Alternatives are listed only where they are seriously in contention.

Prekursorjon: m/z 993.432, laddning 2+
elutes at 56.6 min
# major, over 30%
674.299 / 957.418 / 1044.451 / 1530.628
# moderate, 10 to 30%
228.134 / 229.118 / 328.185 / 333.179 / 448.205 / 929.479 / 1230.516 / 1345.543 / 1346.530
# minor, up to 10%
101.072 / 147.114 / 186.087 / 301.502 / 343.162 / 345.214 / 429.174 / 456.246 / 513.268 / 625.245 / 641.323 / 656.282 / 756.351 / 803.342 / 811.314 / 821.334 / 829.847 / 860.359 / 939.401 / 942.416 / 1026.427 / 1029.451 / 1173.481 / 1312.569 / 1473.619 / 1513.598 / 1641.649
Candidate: LDVQGQDGESPGEPEDGEK (secure, 99%)
Explained intensity: 92%
Backbone bonds with an ion: 15 of 18
Source protein: tRNA-dihydrouridine(47) synthase [NAD(P)(+)] (DUS3L, A0A8V1A9N7)
Taxon: Gallus gallus
Observed mass: 1984.849 Da
Stretches of unproven order: L1-D2, P14-E15, G17-E18
Peak annotations: immonium Q (101.072), y1 (147.114), internal QG (186.087), internal VQ (228.134), b2 (229.118), b3 (328.185), y3 (333.179), internal DVQ (343.162), internal QGQD (429.174), y4 (448.205), b4 (456.246), b5 (513.268), internal PGEPED (625.245), b6 (641.323), y6-18 (656.282), y6 (674.299), b7 (756.351), y7 (803.342), y16-17^2 (821.334), y16^2 (829.847), y8 (860.359), y9-18 (939.401), b9 (942.416), y9 (957.418), y10-18 (1026.427), b10 (1029.451), y10 (1044.451), y11 (1173.481), y12 (1230.516), b13 (1312.569), y13 (1345.543), y14 (1473.619), y15-17 (1513.598), y15 (1530.628), y16-17 (1641.649)

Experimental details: The sample: organism: Gallus gallus; fraction: high-pH fraction 7. The protease used was trypsin. Instrument: Q Exactive; fragmentation: HCD.